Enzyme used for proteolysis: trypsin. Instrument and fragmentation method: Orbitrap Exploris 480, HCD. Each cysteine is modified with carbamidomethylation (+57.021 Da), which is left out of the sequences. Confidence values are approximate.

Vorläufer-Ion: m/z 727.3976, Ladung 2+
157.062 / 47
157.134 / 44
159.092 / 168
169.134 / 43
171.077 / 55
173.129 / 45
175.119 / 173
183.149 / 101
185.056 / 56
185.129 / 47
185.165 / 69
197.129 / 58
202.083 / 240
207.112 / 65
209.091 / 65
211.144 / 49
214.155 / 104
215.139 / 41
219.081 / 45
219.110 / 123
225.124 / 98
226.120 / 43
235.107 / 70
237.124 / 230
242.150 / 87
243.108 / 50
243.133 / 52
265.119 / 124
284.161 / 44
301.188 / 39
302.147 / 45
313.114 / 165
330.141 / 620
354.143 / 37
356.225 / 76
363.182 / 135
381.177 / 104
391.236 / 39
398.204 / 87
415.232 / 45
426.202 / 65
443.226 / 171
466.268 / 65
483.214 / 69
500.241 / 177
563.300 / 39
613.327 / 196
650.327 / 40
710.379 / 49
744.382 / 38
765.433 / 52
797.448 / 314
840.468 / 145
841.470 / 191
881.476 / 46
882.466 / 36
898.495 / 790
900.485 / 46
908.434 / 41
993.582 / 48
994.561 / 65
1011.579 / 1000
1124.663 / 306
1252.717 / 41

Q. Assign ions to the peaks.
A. 157.134 int AI-CO, 175.119 y1, 185.056 b2-NH3, 185.129 int AI, 197.129 int LT-H2O, 202.083 b2, 214.155 int QI-CO, 215.139 int LT, 242.150 int QI, 243.108 int NQ, 302.147 a3, 313.114 b3-NH3, 330.141 b3, 363.182 y3, 415.232 a4, 426.202 b4-NH3, 443.226 b4, 483.214 y4-NH3, 500.241 y4, 613.327 y5, 710.379 b7-H2O, 797.448 y7, 881.476 y8-NH3, 898.495 y8, 994.561 y9-NH3, 1011.579 y9, 1124.663 y10, 1252.717 y11

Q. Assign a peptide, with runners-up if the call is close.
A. SNQILTAIIHGMR [0.90]

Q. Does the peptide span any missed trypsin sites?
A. Zero missed sites.